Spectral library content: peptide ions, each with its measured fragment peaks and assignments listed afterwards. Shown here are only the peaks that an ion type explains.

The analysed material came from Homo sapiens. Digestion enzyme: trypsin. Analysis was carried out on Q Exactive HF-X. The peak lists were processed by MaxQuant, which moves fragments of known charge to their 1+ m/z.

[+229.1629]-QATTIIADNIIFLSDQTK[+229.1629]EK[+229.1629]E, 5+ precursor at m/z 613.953
120.081	541	immonium F
185.129	77	int(IA)
187.072	85	int(AD)
200.140	87	int(NI-CO)
228.135	71	int(NI)
230.078	202	int(DN)
230.171	626	whole tag
233.166	175	int(IF-CO)
261.161	127	int(IF)
300.156	100	int(IAD)
301.115	298	int(ADN)
343.162	124	int(DNI)
414.199	242	int(IADN)
505.320	142	y(2)
512.305	213	b(3)-H2O
530.315	279	b(3)
603.368	83	a(4)
631.363	827	b(4)
634.363	77	y(3)
726.437	297	b(5)-H2O
744.448	802	b(5)
857.531	569	b(6)
928.570	105	b(7)
991.623	143	y(4)
1043.598	97	b(8)
1092.670	269	y(5)
1157.640	143	b(9)
1203.702	170	y(6)-NH3
1220.729	438	y(6)
1270.725	151	b(10)
1335.757	304	y(7)
1404.778	82	y(8)-H2O
1422.789	999	y(8)
1517.862	83	y(9)-H2O
1535.874	535	y(9)
1664.931	145	y(10)-H2O
1682.942	946	y(10)
1778.019	70	y(11)-H2O
1796.028	352	y(11)
Confidence: 99%

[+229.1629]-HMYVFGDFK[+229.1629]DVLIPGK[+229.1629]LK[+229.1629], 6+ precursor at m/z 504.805
104.053	25	immonium M
120.081	219	immonium F
136.076	114	immonium Y
155.082	11	int(PG)
205.098	14	int(FG)
230.171	208	whole tag
249.639	25	b(2)(2+)
320.125	27	int(FGD)
339.235	11	a(1)
367.230	89	b(1)
376.277	95	y(1)
473.293	48	int(K[+229.1629]D)
489.361	26	y(2)
498.271	157	b(2)
512.341	39	int(PGK[+229.1629])
620.362	77	int(DFK[+229.1629])
633.340	145	a(3)
661.334	354	b(3)
677.383	24	int(GDFK[+229.1629])
732.408	92	a(4)
735.390	39	int(DFK[+229.1629]D)
760.403	267	b(4)
846.620	23	y(3)
879.477	15	a(5)
903.641	126	y(4)
907.471	34	b(5)
964.494	19	b(6)
1000.695	999	y(5)
1079.521	77	b(7)
1113.779	25	y(6)
1698.876	125	b(10)
1797.948	16	b(11)
Confidence: 99%

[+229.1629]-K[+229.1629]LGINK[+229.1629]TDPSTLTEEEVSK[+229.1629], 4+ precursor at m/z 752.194
102.055	35	immonium E
203.103	14	int(TE-CO)
213.087	11	int(DP)
230.171	165	whole tag
231.098	32	int(TE)
241.083	14	int(EE-H2O)
259.093	19	int(EE)
376.277	93	y(1)
463.309	239	y(2)
562.378	112	y(3)
587.430	26	b(1)
691.421	41	y(4)
757.536	18	b(3)
820.464	53	y(5)
842.626	13	a(4)
870.621	14	b(4)
949.505	29	y(6)
1050.554	33	y(7)
1341.923	19	b(6)
1442.970	14	b(7)
1448.771	23	y(11)
1539.983	20	b(8)-H2O
1557.998	999	b(8)
1655.052	10	b(9)
1724.072	20	b(10)-H2O
1742.085	74	b(10)
1815.135	57	a(11)
1825.120	115	b(11)-H2O
1843.131	119	b(11)
1928.219	31	a(12)
1938.206	25	b(12)-H2O
1956.215	68	b(12)
2039.255	106	b(13)-H2O
2057.264	59	b(13)
2168.294	32	b(14)-H2O
2186.306	50	b(14)
2315.351	39	b(15)
2444.393	21	b(16)
Confidence: 99%

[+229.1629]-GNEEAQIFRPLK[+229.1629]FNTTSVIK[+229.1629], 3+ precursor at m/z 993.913
230.171	999	whole tag
287.192	78	b(1)
376.277	660	y(1)
401.236	92	b(2)
489.361	226	y(2)
502.283	82	a(3)
530.278	136	b(3)
588.429	61	y(3)
631.327	57	a(4)
659.322	182	b(4)
675.462	97	y(4)
730.359	107	b(5)
776.511	68	y(5)
858.418	168	b(6)
971.501	77	b(7)
1138.668	77	y(8)
1274.671	144	b(9)
1706.064	74	y(11)
1707.070	125	y(11) M+1
2375.299	162	b(17)-NH3
2474.365	78	b(18)-NH3
Confidence: 99%